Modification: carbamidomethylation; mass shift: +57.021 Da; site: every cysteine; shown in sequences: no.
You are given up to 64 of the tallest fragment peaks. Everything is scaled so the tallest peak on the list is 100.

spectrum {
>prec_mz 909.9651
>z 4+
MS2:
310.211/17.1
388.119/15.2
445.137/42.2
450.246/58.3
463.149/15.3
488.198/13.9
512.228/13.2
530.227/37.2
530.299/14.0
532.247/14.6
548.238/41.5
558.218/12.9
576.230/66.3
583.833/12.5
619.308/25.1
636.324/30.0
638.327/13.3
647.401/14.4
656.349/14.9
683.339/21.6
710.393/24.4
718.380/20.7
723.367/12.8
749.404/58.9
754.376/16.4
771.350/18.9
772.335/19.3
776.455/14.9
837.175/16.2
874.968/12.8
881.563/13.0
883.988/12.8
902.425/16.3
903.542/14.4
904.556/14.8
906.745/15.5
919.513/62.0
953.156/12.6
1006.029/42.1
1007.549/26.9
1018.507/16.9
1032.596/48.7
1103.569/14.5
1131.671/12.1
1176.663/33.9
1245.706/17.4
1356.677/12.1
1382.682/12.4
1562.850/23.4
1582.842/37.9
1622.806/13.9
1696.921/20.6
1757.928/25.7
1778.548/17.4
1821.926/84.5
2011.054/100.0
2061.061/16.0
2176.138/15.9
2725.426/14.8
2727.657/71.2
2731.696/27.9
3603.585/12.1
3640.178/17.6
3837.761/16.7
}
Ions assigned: 683.339 y5; 754.376 y6 +A; 1176.663 y10; 710.393 y13++ +GSV; 1582.842 y14 +Y; 883.988 y16++ +AL; 2011.054 y18 +PM[Oxidation]; 1006.029 y18++; 619.308 b5; 718.380 b6 +V; 874.968 y16-H2O++; 310.211 internal PVL
Putative peptide: LYNLDVFQYELNNPM[Oxidation]ALYGSVPVLLAHSFHR
Match probability: 0.90
Formula: C169H250N42O46S; Mass error: +2.1 ppm; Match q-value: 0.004

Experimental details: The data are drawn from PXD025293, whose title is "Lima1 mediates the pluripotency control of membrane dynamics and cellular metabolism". Derived from Mus musculus. Protease used: trypsin. Mass spectrometer used: timsTOF Pro. Peaks come from MaxQuant's processed lists, in which most multiply charged fragments are given as 1+.